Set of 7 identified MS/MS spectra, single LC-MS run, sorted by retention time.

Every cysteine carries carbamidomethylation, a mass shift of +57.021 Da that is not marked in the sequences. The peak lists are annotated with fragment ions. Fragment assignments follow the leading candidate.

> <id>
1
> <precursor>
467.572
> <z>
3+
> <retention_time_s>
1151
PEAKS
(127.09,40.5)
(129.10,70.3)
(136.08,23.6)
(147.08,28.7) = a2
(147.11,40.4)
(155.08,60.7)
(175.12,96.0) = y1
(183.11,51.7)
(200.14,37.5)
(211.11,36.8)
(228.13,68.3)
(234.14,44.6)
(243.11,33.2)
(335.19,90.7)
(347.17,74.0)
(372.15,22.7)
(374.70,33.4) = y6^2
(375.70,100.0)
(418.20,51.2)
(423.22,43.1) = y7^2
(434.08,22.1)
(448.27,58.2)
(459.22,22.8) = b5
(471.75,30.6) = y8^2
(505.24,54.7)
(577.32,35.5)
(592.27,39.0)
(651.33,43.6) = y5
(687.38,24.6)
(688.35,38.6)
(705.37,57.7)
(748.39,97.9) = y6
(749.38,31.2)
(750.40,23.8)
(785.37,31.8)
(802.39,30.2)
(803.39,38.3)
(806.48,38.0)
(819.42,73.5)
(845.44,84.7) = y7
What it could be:
1. SSNIGPPPPNQHR 90%
Chemical formula: C59H93N21O19; Species: Arabidopsis thaliana; Observed mass: 1399.694 Da; Stretches of unproven order: S1-G5, P9-H12
Likely co-fragmented peptide: LNQEITSK, 2+, precursor 466.76. Ions: y1 147.11 | b2 228.13 | y2 234.14 | y3 335.19 | y4 448.27 | y5 577.32 | y6 705.37 | y7 819.42

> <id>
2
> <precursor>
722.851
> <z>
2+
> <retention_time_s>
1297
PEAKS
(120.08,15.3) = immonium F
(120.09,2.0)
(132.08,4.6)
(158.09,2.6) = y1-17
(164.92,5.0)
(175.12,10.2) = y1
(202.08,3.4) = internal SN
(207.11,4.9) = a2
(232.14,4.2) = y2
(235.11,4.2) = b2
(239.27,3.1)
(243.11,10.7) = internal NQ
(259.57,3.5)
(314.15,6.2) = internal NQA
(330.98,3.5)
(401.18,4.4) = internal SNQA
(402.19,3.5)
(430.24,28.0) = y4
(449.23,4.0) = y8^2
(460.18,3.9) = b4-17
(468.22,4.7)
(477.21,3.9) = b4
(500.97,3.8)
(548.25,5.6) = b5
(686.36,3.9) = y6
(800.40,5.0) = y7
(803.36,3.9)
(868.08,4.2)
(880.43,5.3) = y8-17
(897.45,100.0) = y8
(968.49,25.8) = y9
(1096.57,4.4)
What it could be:
1. FSNQAPNQQPTGR 99%
Chemical formula: C60H93N21O21; Observed mass: 1443.687 Da; Stretches of unproven order: F1-S2, N3-Q4, P10-T11

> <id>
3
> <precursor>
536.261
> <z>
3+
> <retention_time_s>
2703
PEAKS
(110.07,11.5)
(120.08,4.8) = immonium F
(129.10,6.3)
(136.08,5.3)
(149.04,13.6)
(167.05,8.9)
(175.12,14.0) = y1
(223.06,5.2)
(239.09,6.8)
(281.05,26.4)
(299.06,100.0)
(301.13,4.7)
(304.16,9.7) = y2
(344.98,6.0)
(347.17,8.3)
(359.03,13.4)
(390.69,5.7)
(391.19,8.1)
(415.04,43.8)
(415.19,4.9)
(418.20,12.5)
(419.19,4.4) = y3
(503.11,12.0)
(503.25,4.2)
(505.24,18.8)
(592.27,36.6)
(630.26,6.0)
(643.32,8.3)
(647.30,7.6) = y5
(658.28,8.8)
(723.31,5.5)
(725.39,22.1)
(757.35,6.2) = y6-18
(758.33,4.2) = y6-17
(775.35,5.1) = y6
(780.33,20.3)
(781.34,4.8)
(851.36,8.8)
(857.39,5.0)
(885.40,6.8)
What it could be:
1. KAPGTFTEQDLDER 90%
Chemical formula: C68H107N19O26; Observed mass: 1605.761 Da; Stretches of unproven order: K1-E8, D10-L11

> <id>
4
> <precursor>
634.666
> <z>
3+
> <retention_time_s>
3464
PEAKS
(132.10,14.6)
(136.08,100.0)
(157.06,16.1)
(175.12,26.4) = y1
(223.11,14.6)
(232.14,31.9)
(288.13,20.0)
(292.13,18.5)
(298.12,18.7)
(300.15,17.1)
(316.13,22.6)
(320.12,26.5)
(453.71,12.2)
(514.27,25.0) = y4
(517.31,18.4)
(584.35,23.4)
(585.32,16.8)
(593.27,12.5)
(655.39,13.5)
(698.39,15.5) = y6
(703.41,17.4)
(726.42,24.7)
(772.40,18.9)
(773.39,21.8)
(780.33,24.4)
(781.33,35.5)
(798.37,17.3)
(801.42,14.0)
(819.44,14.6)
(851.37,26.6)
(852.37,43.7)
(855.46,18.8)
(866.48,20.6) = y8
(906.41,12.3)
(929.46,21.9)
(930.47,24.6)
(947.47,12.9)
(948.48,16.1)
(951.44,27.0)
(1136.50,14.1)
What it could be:
1. QAAVVHSDDLPALAPQNR 90%
Chemical formula: C81H132N26O27; Observed mass: 1900.976 Da; Stretches of unproven order: Q1-L10, P11-A12, L13-A14, P15-N17

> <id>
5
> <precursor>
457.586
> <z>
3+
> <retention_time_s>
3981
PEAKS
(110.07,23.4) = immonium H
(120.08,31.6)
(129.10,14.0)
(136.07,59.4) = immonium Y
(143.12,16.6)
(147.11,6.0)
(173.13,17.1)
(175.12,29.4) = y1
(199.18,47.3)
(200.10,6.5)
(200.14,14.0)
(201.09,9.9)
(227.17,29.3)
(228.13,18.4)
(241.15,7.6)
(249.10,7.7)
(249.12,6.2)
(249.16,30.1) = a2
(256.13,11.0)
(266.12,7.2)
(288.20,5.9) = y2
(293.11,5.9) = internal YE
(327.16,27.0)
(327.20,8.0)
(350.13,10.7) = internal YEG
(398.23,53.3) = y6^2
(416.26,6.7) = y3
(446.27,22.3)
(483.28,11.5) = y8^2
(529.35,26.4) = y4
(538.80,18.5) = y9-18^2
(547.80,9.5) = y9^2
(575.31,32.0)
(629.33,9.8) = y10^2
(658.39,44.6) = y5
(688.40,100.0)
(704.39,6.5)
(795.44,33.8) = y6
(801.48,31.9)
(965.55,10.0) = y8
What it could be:
1. LYEGIHELQIR 99%
Chemical formula: C62H99N17O18; Observed mass: 1369.736 Da; Stretches of unproven order: G4-I5

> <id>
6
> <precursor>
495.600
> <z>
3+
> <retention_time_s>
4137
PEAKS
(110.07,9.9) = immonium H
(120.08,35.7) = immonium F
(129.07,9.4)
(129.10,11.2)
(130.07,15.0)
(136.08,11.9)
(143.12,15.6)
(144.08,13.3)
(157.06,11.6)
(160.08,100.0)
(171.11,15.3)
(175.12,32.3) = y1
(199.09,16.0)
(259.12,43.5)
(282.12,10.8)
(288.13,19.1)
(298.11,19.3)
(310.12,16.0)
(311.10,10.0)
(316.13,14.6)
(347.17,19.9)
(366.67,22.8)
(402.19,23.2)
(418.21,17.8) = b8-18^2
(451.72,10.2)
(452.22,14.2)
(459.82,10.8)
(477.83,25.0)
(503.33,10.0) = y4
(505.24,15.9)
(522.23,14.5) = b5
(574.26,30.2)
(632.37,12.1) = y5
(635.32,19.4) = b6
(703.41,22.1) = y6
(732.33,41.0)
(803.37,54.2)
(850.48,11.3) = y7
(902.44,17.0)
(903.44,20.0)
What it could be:
1. HSAPELFAELSKR 99%
Chemical formula: C66H105N19O20; Observed mass: 1483.778 Da; Stretches of unproven order: H1-E5, L10-K12

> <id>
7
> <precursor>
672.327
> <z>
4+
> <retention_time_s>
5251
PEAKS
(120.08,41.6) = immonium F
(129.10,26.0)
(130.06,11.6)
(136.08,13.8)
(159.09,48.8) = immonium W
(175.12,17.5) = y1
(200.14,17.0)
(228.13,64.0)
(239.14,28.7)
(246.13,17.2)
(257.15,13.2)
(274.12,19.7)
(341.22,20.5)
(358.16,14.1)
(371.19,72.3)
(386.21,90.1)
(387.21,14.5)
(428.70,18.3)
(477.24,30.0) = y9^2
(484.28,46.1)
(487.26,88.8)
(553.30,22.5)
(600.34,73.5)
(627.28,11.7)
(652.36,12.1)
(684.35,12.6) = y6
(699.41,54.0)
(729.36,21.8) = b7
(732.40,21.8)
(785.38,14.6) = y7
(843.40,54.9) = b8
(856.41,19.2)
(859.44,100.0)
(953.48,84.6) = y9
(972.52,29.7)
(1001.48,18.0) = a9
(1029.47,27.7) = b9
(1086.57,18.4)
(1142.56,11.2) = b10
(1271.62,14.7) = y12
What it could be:
1. RGADSLENWLCINGFPATSIHGDR 90%
Chemical formula: C115H176N36O37S; Observed mass: 2685.279 Da; Stretches of unproven order: R1-E7, C11-I12, N13-F15, P16-A17, S19-D23

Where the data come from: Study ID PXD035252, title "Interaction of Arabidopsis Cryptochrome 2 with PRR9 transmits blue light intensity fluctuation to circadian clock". Sample from Arabidopsis thaliana. The study asks how blue light intensity reaches the Arabidopsis circadian clock, showing that CRY2 binds the clock protein PRR9 and limits its phosphorylation. Immunoprecipitation-mass spectrometry of PRR9-GFP from blue-light-exposed transgenic seedlings, in biological replicates, was used to map in vivo PRR9 phosphorylation sites. Experimental condition: genotype: PRR9:PRR9-GFP transgenic; material: seedlings; treatment: blue light 40 µmol m-2 s-1; time: 5 h blue light from ZT0 (ZT5); medium: MS medium with 3% sucrose; extract: GFP-Trap immunoprecipitation of PRR9-GFP, on-bead trypsin digest. The digesting enzyme was trypsin. Mass spectrometer Orbitrap Fusion Lumos, fragmentation HCD.